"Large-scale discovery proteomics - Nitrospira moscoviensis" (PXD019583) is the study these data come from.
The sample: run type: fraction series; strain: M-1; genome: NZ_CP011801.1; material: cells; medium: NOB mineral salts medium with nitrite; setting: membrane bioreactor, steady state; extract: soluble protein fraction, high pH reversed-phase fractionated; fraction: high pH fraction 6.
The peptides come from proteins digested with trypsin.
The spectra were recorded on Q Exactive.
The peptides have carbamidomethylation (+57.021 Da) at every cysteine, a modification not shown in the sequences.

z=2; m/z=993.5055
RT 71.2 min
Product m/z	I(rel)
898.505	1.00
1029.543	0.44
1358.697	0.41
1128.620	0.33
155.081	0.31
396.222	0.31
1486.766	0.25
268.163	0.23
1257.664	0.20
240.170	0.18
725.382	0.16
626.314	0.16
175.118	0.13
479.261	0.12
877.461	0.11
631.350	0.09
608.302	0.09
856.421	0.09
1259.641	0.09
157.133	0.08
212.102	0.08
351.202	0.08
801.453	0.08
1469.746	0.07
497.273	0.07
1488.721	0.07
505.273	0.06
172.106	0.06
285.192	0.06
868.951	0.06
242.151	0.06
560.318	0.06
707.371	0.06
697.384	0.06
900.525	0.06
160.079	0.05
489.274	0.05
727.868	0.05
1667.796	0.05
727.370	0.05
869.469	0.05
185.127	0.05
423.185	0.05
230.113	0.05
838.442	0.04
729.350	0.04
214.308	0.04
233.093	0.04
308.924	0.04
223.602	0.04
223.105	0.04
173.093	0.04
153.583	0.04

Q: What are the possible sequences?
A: MTPGIQTEVMPGLAAGSVAR
Confidence: very strong

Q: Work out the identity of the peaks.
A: 898.505 is y10; 1029.543 is y11; 1358.697 is y14; 1128.620 is y12; 155.081 is int(PG); 396.222 is int(PGIQ); 1486.766 is y15; 268.163 is int(PGI); 1257.664 is y13; 626.314 is int(PGIQTE); 175.118 is y1; 877.461 is y18^2+; 631.350 is y7; 157.133 is int(LA-CO); 212.102 is int(QT-H2O); 801.453 is y9; 1469.746 is y15-NH3; 868.951 is y18-NH3^2+; 560.318 is y6; 489.274 is y5; 185.127 is int(LA); 230.113 is int(QT); 729.350 is b7; 233.093 is b2

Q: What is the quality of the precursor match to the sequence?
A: The m/z should be 993.5110 in theory, so the error is -5.5 ppm.

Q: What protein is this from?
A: Putative lipopolysaccharide transport protein B: ATP-binding component of ABC superfamily (lptB, A0A0K2G9P8), residues 1 to 20.